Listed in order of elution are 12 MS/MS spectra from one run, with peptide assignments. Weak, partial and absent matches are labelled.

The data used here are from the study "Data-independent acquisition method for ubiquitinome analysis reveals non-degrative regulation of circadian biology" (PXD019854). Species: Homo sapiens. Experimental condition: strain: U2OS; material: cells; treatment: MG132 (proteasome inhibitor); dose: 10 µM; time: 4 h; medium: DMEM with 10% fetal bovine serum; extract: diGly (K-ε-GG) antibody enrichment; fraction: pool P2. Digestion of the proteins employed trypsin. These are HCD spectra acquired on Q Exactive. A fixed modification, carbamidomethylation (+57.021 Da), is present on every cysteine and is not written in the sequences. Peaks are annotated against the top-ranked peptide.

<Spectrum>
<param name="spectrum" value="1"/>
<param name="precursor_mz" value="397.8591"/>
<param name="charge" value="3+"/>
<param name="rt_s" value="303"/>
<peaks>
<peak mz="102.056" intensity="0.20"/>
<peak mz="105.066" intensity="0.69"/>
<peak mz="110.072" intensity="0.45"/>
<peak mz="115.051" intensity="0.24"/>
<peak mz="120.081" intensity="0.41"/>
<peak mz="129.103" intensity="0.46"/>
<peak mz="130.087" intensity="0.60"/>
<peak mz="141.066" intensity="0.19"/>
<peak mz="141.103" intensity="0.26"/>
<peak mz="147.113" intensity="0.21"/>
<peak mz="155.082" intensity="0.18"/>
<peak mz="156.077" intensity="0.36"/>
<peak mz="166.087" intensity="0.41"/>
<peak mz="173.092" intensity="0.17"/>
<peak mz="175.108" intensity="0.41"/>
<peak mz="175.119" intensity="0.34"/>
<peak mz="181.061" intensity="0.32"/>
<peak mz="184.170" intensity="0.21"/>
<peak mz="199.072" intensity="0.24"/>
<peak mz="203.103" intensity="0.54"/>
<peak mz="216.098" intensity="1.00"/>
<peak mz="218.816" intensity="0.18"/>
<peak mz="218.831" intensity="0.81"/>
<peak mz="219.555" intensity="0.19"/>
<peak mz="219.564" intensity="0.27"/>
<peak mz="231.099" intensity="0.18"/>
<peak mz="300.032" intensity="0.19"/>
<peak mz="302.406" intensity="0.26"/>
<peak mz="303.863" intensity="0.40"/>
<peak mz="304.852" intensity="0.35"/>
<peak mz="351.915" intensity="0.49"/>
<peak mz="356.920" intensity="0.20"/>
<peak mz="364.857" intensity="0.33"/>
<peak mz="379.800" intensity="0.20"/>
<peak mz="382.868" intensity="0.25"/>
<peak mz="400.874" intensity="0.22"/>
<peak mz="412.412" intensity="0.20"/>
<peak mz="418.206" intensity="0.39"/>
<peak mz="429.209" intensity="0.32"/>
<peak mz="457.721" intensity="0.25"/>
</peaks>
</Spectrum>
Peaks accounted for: 175.12 (y1+ +R), 418.21 (y3+ +NE), 203.10 (b2+ +TT), 175.11 (a2+), 102.06 (imm. E)
Peptide candidates:
* TTEAEK[+114.0429]NER: very likely
Error: +2.3 ppm
Explained intensity: 14%
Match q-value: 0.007

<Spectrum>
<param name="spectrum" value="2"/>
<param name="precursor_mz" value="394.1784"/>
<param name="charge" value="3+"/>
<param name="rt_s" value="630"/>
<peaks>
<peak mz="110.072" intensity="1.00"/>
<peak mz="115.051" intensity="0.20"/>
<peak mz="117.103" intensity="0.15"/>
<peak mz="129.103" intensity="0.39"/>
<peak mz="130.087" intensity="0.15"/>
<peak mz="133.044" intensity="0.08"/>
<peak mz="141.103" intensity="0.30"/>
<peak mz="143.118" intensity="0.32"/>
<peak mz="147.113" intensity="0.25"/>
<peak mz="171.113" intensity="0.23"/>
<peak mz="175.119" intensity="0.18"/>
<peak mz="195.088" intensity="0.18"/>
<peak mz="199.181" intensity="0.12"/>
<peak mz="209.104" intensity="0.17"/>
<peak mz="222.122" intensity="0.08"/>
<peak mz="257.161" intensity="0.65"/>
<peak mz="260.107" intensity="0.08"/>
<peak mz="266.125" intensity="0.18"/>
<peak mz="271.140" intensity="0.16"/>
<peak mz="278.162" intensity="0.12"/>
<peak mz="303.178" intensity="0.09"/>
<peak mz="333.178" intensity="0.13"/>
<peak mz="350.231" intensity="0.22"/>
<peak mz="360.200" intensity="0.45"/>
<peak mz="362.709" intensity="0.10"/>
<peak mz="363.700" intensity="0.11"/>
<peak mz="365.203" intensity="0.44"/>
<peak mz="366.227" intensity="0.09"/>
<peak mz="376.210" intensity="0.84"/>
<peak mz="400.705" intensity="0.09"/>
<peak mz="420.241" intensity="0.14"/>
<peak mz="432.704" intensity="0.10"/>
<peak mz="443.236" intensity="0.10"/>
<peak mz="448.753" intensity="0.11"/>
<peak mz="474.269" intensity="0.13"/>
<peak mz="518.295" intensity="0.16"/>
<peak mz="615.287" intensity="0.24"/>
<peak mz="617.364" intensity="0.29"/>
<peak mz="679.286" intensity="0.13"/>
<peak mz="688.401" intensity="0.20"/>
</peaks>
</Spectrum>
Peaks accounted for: 175.12 (y1+ +R), 303.18 (y3+ +GA), 360.20 (y4+ +G), 679.29 (y7+ +GDM[+15.9949]), 260.11 (b2+ +VC), 443.24 (y5-CH4SO+), 615.29 (y7-CH4SO+), 133.04 (imm. C(cam))
Peptide candidates:
* VCK[+114.0429]GDM[+15.9949]GGAR: very likely
Error: +0.8 ppm
Explained intensity: 15%
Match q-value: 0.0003

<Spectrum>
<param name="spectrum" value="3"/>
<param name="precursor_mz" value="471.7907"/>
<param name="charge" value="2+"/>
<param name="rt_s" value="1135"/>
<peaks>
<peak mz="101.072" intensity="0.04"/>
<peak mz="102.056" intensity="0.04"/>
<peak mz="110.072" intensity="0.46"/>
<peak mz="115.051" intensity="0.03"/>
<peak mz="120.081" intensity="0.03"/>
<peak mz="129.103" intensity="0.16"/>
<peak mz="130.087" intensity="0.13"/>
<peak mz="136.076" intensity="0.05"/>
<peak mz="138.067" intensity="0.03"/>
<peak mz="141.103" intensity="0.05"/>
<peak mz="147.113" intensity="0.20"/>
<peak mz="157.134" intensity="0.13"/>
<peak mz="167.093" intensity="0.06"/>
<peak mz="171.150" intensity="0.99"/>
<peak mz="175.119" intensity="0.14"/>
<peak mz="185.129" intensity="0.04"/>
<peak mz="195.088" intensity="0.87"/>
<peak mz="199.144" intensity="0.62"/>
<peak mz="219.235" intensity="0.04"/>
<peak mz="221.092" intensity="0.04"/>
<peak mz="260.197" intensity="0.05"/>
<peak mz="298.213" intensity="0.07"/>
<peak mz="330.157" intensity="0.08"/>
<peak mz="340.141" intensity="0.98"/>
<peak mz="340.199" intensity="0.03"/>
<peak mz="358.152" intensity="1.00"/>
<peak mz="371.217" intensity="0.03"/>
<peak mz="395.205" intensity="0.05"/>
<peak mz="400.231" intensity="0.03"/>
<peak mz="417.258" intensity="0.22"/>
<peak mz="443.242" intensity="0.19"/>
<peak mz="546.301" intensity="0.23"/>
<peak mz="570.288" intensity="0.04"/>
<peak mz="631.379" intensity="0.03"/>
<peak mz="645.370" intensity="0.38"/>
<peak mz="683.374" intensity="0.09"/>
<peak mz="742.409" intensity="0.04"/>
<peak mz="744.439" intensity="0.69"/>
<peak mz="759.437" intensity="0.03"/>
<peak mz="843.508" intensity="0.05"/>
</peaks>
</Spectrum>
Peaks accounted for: 175.12 (y1+ +R), 417.26 (y2+ +K[+114.0429]), 546.30 (y3+ +E), 645.37 (y4+ +V), 744.44 (y5+ +V), 843.51 (y6+ +V), 199.14 (b2+ +VV), 298.21 (b3+ +V), 400.23 (y2-NH3+), 171.15 (a2+), 102.06 (imm. E)
Peptide candidates:
* VVVVEK[+114.0429]R: near certain
Error: +1.1 ppm
Explained intensity: 41%
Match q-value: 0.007

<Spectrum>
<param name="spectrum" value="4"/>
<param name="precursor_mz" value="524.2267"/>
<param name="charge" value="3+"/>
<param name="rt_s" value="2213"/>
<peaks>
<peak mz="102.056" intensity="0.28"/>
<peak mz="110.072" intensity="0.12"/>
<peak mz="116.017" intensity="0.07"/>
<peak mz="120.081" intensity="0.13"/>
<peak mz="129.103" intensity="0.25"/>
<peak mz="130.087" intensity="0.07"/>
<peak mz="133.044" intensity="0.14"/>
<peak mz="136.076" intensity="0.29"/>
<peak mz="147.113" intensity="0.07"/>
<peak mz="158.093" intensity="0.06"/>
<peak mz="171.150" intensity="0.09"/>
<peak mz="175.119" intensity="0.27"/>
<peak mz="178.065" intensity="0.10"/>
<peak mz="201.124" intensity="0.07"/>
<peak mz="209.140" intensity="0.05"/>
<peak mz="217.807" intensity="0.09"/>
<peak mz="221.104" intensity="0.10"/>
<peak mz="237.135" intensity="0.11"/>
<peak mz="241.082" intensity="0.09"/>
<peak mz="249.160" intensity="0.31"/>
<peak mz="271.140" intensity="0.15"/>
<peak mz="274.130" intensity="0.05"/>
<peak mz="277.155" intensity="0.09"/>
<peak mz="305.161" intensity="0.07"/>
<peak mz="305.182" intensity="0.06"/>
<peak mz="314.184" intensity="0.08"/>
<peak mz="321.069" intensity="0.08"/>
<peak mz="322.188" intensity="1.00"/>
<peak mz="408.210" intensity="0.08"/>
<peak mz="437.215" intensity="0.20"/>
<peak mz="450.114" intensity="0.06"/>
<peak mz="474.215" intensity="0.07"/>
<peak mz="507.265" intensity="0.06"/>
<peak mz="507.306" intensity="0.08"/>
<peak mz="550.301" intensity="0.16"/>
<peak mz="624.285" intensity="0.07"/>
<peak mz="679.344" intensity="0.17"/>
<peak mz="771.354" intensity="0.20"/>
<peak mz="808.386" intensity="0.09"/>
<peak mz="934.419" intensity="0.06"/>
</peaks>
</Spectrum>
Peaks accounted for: 175.12 (y1+ +R), 322.19 (y2+ +F), 437.22 (y3+ +D), 550.30 (y4+ +L), 679.34 (y5+ +E), 808.39 (y6+ +E), 314.18 (b2+ +AK[+114.0429]), 474.22 (b3+ +C), 158.09 (y1-NH3+), 305.16 (y2-NH3+), 321.07 (CC internal), 450.11 (CCE internal), 102.06 (imm. E), 120.08 (imm. F), 133.04 (imm. C(cam))
Peptide candidates:
* AK[+114.0429]CCEEELDFR: near certain
Error: +2.0 ppm
Explained intensity: 51%
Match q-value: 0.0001

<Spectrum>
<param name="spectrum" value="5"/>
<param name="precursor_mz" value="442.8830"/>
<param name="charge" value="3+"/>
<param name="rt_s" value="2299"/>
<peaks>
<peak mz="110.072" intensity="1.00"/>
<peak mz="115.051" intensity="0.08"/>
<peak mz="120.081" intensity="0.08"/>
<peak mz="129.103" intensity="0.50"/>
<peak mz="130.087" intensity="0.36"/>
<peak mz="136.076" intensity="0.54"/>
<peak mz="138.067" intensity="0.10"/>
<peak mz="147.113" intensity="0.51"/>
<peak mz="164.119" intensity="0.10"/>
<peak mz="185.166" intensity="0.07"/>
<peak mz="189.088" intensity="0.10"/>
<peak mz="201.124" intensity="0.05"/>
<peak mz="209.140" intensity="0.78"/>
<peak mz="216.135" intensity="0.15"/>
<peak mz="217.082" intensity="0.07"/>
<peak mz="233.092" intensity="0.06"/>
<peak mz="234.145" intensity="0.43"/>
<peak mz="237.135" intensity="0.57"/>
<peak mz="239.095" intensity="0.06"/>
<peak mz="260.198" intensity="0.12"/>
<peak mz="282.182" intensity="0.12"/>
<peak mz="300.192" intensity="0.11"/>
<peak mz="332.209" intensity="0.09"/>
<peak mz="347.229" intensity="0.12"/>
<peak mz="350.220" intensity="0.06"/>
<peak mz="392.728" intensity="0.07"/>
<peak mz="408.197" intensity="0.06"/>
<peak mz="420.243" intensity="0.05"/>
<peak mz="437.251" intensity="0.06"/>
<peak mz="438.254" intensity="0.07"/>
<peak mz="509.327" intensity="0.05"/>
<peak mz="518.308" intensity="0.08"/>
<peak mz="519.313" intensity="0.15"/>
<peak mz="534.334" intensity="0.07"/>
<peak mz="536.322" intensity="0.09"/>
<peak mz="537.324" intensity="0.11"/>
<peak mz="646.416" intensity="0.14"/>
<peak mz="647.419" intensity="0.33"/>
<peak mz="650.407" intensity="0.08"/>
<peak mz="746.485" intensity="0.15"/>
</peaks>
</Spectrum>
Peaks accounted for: 147.11 (y1+ +K), 260.20 (y2+ +I), 129.10 (y1-H2O+), 130.09 (y1-NH3+), 136.08 (imm. Y)
Peptide candidates:
* YDTDGSK[+114.0429]WIK: toss-up
Likely also present: HVLSVLSK [z=2] - 234.15 (y2+), 237.14 (b2+), 347.23 (y3+), 350.22 (b3+), 437.25 (b4+), 536.32 (b5+), 646.42 (y6+)

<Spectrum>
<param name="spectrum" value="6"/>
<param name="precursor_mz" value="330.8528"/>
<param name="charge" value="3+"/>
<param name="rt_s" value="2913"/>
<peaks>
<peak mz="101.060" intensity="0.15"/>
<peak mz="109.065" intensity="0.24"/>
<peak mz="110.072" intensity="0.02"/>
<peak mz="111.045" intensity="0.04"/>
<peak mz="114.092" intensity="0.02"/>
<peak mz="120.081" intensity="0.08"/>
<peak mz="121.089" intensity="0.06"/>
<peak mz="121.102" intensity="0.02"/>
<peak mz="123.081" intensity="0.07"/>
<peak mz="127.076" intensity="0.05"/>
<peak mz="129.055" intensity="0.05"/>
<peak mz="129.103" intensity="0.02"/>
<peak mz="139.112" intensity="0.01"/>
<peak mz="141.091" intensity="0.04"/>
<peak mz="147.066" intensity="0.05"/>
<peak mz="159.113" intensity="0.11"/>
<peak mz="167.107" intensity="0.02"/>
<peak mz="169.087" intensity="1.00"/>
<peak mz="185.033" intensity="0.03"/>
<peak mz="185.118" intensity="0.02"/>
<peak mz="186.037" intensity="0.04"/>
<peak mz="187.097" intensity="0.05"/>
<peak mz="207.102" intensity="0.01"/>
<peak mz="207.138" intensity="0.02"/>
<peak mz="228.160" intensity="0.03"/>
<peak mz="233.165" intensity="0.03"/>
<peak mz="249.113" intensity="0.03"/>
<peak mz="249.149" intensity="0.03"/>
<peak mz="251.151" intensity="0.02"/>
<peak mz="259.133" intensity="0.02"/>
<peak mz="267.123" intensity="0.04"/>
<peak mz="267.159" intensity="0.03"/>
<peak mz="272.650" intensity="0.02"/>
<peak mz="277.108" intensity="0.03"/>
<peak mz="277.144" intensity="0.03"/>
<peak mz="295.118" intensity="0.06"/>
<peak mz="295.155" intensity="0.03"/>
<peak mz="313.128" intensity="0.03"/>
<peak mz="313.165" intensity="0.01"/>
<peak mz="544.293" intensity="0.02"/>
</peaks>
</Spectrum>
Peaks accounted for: 544.29 (y4+), 272.65 (y4++), 129.10 (y1-H2O+), 159.11 (a2+), 110.07 (imm. H), 120.08 (imm. F)
Peptide candidates:
* SVFLHLM[+15.9949]K: toss-up

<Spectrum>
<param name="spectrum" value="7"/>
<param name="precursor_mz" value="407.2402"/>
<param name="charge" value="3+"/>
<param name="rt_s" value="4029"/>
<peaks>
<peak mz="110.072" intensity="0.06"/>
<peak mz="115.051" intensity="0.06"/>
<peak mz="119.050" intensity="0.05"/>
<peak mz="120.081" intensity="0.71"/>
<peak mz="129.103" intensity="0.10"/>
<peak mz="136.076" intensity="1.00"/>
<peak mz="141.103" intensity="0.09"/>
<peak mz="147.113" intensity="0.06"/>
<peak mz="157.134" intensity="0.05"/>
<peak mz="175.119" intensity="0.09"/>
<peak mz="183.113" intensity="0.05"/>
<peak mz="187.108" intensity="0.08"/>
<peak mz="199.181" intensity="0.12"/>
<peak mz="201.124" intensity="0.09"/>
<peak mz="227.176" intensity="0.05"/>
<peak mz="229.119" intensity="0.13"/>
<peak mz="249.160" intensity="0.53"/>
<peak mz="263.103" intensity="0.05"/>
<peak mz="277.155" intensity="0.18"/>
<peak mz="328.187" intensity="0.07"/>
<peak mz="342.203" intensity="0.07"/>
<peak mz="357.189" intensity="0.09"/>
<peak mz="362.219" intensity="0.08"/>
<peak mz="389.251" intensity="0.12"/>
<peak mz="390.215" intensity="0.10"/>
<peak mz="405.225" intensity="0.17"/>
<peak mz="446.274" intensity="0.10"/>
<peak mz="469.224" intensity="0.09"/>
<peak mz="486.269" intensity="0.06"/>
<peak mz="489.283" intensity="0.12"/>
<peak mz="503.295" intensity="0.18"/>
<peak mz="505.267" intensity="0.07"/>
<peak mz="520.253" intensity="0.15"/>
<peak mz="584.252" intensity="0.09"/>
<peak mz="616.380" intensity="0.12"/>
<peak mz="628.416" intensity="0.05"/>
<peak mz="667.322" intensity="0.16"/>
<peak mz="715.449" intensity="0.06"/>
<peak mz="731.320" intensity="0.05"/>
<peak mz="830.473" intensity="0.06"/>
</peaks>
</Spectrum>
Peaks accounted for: 147.11 (y1+ +K), 389.25 (y2+ +K[+114.0429]), 503.30 (y3+ +N), 616.38 (y4+ +L), 715.45 (y5+ +V), 830.47 (y6+ +D), 277.16 (b2+ +YL), 505.27 (b4+ +LD), 129.10 (y1-H2O+), 486.27 (y3-NH3+), 249.16 (a2+), 199.18 (LL-CO internal), 201.12 (LD-CO internal), 227.18 (LL internal), 229.12 (LD internal), 328.19 (LDV internal), 342.20 (LLD internal), 357.19 (NK[+114.0429] internal), 136.08 (imm. Y)
Peptide candidates:
* YLLDVLNK[+114.0429]K: near certain
Error: +1.3 ppm
Explained intensity: 56%
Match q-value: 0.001

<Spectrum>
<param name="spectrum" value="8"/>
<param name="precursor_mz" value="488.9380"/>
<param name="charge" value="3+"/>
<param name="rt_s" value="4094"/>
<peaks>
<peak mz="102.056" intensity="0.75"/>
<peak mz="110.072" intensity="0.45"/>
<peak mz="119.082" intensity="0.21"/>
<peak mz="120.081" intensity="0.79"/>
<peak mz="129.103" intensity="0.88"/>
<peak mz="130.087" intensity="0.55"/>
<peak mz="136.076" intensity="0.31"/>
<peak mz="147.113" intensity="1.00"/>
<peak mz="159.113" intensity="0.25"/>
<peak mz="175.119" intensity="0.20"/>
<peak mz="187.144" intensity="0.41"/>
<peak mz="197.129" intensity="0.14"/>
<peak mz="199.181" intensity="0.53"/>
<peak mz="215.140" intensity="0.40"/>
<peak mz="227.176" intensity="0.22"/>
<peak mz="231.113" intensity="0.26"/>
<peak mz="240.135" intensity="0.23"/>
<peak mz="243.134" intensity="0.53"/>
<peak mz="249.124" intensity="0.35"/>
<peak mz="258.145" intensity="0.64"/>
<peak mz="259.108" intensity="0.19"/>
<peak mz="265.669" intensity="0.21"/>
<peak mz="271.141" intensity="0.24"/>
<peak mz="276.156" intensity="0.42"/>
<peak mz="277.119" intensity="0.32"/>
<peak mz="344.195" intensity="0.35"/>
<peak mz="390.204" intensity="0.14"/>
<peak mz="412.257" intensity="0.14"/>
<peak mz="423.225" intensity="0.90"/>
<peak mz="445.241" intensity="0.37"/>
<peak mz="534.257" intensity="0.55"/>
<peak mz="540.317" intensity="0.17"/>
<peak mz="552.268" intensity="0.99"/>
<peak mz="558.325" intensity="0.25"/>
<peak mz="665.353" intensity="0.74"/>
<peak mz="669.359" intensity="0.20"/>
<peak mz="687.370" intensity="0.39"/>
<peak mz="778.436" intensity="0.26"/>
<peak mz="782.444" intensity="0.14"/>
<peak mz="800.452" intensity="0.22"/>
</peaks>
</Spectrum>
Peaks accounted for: 147.11 (y1+ +K), 276.16 (y2+ +E), 423.23 (y3+ +F), 552.27 (y4+ +E), 665.35 (y5+ +I), 778.44 (y6+ +L), 344.20 (b2+ +TK[+114.0429]), 445.24 (b3+ +T), 558.33 (b4+ +I), 687.37 (b5+ +E), 800.45 (b6+ +L), 129.10 (y1-H2O+), 130.09 (y1-NH3+), 258.15 (y2-H2O+), 534.26 (y4-H2O+), 540.32 (b4-H2O+), 669.36 (b5-H2O+), 782.44 (b6-H2O+), 187.14 (TI-CO internal), 197.13 (TI-H2O internal), 199.18 (LI-CO internal), 215.14 (TI internal), 227.18 (LI internal), 243.13 (IE internal), 249.12 (EF-CO internal), 259.11 (EF-H2O internal), 277.12 (EF internal), 390.20 (IEF internal), 102.06 (imm. E), 120.08 (imm. F)
Peptide candidates:
* TK[+114.0429]TIELIEFEK: near certain
Error: +3.4 ppm
Explained intensity: 85%
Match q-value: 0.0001

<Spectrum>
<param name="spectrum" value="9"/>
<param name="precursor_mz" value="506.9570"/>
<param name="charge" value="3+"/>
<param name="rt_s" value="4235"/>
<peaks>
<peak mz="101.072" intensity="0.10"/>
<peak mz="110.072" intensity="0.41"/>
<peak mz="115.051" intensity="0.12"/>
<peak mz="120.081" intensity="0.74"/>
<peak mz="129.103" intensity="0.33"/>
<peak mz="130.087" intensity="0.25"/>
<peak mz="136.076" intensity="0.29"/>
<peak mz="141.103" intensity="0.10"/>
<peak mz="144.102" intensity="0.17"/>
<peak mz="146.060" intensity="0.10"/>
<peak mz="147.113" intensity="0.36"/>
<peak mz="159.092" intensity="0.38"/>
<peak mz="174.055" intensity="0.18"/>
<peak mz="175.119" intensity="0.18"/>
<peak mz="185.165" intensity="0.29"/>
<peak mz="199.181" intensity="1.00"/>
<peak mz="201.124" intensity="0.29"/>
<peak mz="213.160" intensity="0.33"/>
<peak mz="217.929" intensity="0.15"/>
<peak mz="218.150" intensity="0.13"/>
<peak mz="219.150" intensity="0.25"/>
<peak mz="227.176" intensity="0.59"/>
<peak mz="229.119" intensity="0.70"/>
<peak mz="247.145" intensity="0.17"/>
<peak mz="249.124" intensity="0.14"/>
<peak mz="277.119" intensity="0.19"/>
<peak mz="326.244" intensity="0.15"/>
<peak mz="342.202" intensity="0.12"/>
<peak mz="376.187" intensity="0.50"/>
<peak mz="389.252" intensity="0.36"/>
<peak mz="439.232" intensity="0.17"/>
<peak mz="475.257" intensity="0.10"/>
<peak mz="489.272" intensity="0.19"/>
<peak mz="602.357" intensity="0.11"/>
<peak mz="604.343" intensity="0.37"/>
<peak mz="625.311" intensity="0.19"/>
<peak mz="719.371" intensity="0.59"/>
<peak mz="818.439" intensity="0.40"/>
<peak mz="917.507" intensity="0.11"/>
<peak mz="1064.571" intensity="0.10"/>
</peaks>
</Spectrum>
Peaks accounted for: 147.11 (y1+ +K), 389.25 (y2+ +K[+114.0429]), 604.34 (y4+ +SQ), 719.37 (y5+ +D), 818.44 (y6+ +V), 917.51 (y7+ +V), 1064.57 (y8+ +F), 227.18 (b2+ +IL), 326.24 (b3+ +V), 602.36 (b5+ +EF), 129.10 (y1-H2O+), 130.09 (y1-NH3+), 199.18 (a2+), 185.17 (LV-CO internal), 201.12 (VE-CO internal), 213.16 (LV internal), 219.15 (FV-CO internal), 229.12 (VE internal), 247.15 (FV internal), 249.12 (EF-CO internal), 277.12 (EF internal), 342.20 (LVE internal), 376.19 (VEF internal), 475.26 (VEFV internal), 489.27 (LVEF internal), 101.07 (imm. Q), 120.08 (imm. F)
Peptide candidates:
* ILVEFVVDSQK[+114.0429]K: near certain
Error: +2.5 ppm
Explained intensity: 77%
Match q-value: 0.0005

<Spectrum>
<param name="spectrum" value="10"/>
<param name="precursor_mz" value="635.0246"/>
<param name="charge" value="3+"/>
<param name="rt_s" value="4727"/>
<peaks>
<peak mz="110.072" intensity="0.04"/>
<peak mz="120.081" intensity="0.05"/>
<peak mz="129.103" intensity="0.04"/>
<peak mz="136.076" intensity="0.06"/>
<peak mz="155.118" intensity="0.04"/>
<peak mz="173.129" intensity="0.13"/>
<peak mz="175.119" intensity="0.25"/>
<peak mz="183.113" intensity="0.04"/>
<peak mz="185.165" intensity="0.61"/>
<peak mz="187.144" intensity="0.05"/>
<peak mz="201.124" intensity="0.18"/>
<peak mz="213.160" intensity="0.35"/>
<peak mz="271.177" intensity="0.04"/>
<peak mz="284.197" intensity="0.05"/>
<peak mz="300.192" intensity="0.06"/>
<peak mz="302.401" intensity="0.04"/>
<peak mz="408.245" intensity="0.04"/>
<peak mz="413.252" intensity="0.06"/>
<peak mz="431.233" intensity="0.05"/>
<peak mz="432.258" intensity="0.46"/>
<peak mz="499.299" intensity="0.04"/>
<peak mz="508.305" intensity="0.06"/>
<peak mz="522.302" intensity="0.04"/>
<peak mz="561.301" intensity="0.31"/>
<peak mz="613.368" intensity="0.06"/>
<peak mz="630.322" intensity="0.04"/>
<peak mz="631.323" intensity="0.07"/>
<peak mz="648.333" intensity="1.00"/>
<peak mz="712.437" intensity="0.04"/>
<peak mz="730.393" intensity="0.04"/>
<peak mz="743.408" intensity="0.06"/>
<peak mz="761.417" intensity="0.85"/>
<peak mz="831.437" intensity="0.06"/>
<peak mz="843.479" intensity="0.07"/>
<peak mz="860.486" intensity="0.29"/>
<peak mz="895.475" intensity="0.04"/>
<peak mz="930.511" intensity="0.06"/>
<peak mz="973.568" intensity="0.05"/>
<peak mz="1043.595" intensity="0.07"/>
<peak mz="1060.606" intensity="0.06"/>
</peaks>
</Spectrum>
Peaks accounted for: 175.12 (y1+ +R), 432.26 (y4+ +GSL), 561.30 (y5+ +E), 648.33 (y6+ +S), 761.42 (y7+ +L), 860.49 (y8+ +V), 973.57 (y9+ +L), 1060.61 (y10+ +S), 213.16 (b2+ +VL), 284.20 (b3+ +A), 431.23 (b4+ +M[+15.9949]), 730.39 (b6+ +K[+114.0429]G), 843.48 (b7+ +L), 930.51 (b8+ +S), 1043.60 (b9+ +L), 522.30 (b9++), 271.18 (y2-NH3+), 630.32 (y6-H2O+), 743.41 (y7-H2O+), 185.17 (a2+), 173.13 (LS-CO internal), 183.11 (LS-H2O internal), 201.12 (LS internal), 300.19 (SLV internal), 413.25 (K[+114.0429]GL internal)
Peptide candidates:
* VLAM[+15.9949]K[+114.0429]GLSLVLSEGSLR: very likely
Error: -4.7 ppm
Explained intensity: 87%
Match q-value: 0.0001

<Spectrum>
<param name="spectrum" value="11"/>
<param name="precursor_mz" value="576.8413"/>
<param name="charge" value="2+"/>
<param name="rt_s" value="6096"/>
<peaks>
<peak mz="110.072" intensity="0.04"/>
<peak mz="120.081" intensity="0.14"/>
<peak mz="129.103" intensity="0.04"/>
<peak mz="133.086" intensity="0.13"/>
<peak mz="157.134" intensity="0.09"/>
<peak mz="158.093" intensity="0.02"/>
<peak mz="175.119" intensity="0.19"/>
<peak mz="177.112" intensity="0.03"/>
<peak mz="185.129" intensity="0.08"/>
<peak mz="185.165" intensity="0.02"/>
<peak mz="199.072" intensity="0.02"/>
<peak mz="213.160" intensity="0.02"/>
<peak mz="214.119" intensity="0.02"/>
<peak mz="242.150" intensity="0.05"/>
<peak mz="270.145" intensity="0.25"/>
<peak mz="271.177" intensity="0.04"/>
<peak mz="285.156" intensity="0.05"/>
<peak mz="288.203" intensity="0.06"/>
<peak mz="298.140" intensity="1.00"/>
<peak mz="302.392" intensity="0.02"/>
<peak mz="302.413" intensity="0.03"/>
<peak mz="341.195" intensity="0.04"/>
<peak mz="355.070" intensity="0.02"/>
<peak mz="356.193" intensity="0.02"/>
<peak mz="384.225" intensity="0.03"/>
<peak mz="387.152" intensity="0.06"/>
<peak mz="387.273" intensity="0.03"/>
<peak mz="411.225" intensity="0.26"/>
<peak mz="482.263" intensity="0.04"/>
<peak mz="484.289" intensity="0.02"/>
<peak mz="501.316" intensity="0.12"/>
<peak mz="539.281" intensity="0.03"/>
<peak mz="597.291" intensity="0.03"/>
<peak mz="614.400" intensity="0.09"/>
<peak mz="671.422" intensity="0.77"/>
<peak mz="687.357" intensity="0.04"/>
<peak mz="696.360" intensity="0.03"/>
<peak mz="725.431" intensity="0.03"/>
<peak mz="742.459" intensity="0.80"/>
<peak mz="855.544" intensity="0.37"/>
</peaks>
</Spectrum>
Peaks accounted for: 614.40 (y4+), 742.46 (y5+ +Q), 855.54 (y6+ +L), 199.07 (b2+ +[-17.0265]-QS), 298.14 (b3+ +V), 411.23 (b4+ +L), 539.28 (b5+ +Q), 129.10 (y1-H2O+), 725.43 (y5-NH3+), 270.15 (a3+), 185.17 (VL-CO internal), 213.16 (VL internal), 242.15 (LQ internal), 484.29 (LQK[+114.0429] internal)
Peptide candidates:
* [-17.0265]-QSVLQK[+114.0429]KPK: toss-up
* [-17.0265]-QSVLQKK[+114.0429]PK: long shot
* [-17.0265]-QSVLQKKPK[+114.0429]: long shot

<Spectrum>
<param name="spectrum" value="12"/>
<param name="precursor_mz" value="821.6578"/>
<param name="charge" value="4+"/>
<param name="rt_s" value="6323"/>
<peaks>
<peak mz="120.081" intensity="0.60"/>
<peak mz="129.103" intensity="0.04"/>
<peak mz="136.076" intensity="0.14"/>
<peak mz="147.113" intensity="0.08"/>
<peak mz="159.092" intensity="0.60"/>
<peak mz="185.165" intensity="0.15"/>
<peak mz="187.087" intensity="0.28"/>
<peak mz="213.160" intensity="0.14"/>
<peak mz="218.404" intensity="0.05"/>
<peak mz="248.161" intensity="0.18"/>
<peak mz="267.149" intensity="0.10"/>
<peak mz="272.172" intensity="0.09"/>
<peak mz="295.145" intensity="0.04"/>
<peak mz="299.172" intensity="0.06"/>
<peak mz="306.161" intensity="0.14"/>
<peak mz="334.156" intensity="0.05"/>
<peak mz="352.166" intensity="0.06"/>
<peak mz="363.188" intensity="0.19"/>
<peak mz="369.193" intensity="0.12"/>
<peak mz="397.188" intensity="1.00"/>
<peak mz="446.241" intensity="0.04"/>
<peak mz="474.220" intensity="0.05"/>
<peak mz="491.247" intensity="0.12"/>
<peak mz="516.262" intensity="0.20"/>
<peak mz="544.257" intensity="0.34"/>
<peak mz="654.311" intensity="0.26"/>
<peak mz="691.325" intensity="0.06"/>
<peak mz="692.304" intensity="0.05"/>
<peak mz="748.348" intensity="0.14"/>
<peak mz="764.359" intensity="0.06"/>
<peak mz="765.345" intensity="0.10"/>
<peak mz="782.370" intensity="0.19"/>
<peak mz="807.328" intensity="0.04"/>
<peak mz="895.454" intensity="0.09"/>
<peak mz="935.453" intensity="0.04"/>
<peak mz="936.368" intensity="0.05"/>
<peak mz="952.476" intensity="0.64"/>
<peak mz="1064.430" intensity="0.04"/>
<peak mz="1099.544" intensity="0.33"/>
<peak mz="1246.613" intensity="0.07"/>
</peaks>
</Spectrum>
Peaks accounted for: 272.17 (y2+ +PR), 692.30 (y6+), 807.33 (y7+ +D), 936.37 (y8+ +E), 1064.43 (y9+ +Q), 213.16 (b2+ +IV), 185.17 (a2+), 120.08 (imm. F), 136.08 (imm. Y)
Peptide candidates:
* IVLFDTLLEEYSVLNK[+114.0429]DIQEDSGM[+15.9949]EPR: toss-up